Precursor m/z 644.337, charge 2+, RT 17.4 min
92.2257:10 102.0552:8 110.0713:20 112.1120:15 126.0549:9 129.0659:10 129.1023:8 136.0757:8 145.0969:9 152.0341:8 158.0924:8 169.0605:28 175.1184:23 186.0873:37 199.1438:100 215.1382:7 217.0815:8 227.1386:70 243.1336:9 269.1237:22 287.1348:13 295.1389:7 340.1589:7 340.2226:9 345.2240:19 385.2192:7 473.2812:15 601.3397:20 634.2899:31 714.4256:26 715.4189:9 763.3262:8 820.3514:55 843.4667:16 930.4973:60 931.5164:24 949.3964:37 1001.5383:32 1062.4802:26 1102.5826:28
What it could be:
* GQTASELQQGLR 0.99
Elemental formula: C52H90N18O20; Intensity explained: 44%; Cleavages seen: 9 of 11; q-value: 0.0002; Protein match: Serpin, putative (Spn43Ab, Q9U5W8); Observed mass: 1286.659 Da
Assigned peaks: 175.1184 [y1] | 345.2240 [y3] | 473.2812 [y4] | 601.3397 [y5] | 714.4256 [y6] | 843.4667 [y7] | 930.4973 [y8] | 1001.5383 [y9] | 1102.5826 [y10] | 186.0873 [b2] | 287.1348 [b3] | 169.0605 [b2-NH3] | 269.1237 [b3-H2O] | 340.1589 [b4-H2O] | 158.0924 [a2] | 215.1382 [int. EL-CO] | 217.0815 [int. SE] | 243.1336 [int. EL] | 102.0552 [imm(E)]

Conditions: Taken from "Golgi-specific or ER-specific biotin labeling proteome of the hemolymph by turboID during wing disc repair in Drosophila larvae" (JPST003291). The sample was obtained from Drosophila melanogaster. Larval hemolymph was collected; biotinylated proteins were captured on NeutrAvidin beads, trypsin-digested and desalted on SDB tips. Peptides ran on EASY-nLC 1200 with a C18 nano column and Q Exactive in data-dependent mode, with label-free quantification. Digest: trypsin. The instrument in this experiment was Q Exactive; ions were fragmented by HCD.